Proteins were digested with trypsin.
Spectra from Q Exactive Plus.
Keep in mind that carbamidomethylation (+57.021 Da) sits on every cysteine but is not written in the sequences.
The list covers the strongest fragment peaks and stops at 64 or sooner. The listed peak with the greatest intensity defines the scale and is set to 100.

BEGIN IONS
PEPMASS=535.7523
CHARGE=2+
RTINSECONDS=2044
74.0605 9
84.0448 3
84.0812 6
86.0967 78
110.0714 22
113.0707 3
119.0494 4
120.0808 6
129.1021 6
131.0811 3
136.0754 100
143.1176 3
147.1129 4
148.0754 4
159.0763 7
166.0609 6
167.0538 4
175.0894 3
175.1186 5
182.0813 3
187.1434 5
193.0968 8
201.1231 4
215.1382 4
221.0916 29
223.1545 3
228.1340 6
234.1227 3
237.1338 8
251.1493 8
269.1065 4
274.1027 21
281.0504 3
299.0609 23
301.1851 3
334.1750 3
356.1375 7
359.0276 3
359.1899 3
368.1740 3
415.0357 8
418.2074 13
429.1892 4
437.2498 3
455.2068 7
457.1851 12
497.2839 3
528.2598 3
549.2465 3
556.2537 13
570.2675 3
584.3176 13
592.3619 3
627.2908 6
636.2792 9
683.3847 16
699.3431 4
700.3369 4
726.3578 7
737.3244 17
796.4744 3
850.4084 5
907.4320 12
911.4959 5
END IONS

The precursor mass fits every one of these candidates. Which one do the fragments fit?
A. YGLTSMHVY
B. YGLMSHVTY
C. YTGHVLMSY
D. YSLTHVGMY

A. Totals of matched b and y ions: 9 for A, 6 for B, 2 for C and 2 for D.

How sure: almost certain, 99%
Peak assignments:
136.08	imm. Y
86.10	imm. L/I
221.09	b2
110.07	imm. H
737.32	y6
418.21	y3
907.43	y8
457.19	int TSMH
74.06	imm. T
636.28	y5
237.13	int HV
193.10	a2
356.14	int SMH
455.21	int SMHV
187.14	int LT-CO
850.41	y7
215.14	int LT
269.11	int MH
359.19	int GLTS
334.18	b3
549.25	y4
182.08	y1
368.17	int MHV